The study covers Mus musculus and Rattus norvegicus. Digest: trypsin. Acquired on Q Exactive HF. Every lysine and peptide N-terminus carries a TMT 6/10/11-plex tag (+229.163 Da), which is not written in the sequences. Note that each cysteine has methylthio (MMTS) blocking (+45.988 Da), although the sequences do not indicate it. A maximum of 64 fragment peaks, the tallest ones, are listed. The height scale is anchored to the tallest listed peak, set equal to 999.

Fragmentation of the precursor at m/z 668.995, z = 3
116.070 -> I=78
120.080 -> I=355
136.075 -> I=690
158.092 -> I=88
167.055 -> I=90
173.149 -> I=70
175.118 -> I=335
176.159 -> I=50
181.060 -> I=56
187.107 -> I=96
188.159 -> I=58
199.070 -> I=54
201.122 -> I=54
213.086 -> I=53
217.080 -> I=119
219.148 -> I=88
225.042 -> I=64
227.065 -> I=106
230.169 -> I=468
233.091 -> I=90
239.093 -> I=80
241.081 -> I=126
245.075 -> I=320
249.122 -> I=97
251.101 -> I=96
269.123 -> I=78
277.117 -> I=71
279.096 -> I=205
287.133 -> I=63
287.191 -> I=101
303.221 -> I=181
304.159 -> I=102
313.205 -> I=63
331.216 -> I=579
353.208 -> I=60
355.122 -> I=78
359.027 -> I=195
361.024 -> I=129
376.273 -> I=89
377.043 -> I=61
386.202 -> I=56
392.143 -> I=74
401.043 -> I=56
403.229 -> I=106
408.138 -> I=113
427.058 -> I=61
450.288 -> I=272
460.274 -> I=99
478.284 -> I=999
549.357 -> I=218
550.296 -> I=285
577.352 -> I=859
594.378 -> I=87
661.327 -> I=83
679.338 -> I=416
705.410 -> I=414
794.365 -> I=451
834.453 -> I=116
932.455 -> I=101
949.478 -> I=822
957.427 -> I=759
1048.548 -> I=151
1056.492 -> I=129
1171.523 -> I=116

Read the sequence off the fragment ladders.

Precursor neutral mass is 2003.963 Da (m/z 668.995, charge state 3+).

Take water plus a proton (19.018) as the start and read the y series from the C-terminus:
y1 175.118: +156.100 = R
y2 304.159: +129.041 = E
y3 403.229: +99.070 = V
y4 550.296: +147.067 = F
y5 679.338: +129.042 = E
y6 794.365: +115.027 = D
y7 957.427: +163.062 = Y
y8 1056.492: +99.065 = V
y9 1171.523: +115.031 = D
The last y ion falls 833.45 short of MH+, which corresponds to a gap, not read here

With a proton (1.007) as the starting point, the b ladder from the N-terminus reads:
b1 331.216: +330.209 = T with the terminal +229.16
b2 478.284: +147.068 = F
b3 577.352: +99.068 = V
b4 705.410: +128.058 = Q
b5 834.453: +129.043 = E
b6 949.478: +115.025 = D
b7 1048.548: +99.070 = V

TFVQEDVYDEFVER, calculated mass 2003.968 Da, is the peptide that was matched.

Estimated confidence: near certain, 99%
Explained peaks:
| m/z | ion |
|---|---|
| 120.080 | immonium F |
| 136.075 | immonium Y |
| 158.092 | y_1-NH3 |
| 175.118 | y_1 |
| 217.080 | int ED-CO |
| 227.065 | int ED-H2O |
| 230.169 | intact tag |
| 245.075 | int ED |
| 249.122 | int EF-CO |
| 251.101 | int YD-CO |
| 277.117 | int EF |
| 279.096 | int YD |
| 287.133 | y_2-NH3 |
| 303.221 | a_1 |
| 304.159 | y_2 |
| 331.216 | b_1 |
| 386.202 | y_3-NH3 |
| 392.143 | int DEF |
| 403.229 | y_3 |
| 408.138 | int YDE |
| 450.288 | a_2 |
| 460.274 | b_2-H2O |
| 478.284 | b_2 |
| 549.357 | a_3 |
| 550.296 | y_4 |
| 577.352 | b_3 |
| 661.327 | y_5-H2O |
| 679.338 | y_5 |
| 705.410 | b_4 |
| 794.365 | y_6 |
| 834.453 | b_5 |
| 932.455 | b_6-NH3 |
| 949.478 | b_6 |
| 957.427 | y_7 |
| 1048.548 | b_7 |
| 1056.492 | y_8 |
| 1171.523 | y_9 |